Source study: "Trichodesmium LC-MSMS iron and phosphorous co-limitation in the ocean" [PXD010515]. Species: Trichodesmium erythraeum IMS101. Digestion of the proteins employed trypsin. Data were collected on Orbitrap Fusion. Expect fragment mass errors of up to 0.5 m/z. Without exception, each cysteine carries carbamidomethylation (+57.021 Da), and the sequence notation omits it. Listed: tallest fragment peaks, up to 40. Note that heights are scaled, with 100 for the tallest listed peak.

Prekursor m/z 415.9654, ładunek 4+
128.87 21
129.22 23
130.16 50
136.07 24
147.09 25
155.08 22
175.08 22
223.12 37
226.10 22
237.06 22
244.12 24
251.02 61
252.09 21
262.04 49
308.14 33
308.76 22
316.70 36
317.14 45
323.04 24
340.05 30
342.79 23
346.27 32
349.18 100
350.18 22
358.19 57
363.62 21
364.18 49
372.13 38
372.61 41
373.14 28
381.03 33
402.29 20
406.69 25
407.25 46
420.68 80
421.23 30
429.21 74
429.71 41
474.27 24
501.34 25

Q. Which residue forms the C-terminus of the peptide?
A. K, lysine.

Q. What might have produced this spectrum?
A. HLLHNQNLDNLSDK (almost certain, 99%)

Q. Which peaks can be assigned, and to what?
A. 349.18 y3; 429.21 b7^2; 251.02 b2; 364.18 b3; 262.04 y2; 372.13 b6^2; 223.12 a2; 308.14 b5^2; 501.34 b4; 147.09 y1; 244.12 y2-H2O; 175.08 y3^2; 350.18 y3+i

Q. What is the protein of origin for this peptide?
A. Alpha-1,4 glucan phosphorylase (Tery_3694, Q10YB9), residues 320 to 333.

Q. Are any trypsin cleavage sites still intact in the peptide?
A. Zero missed sites.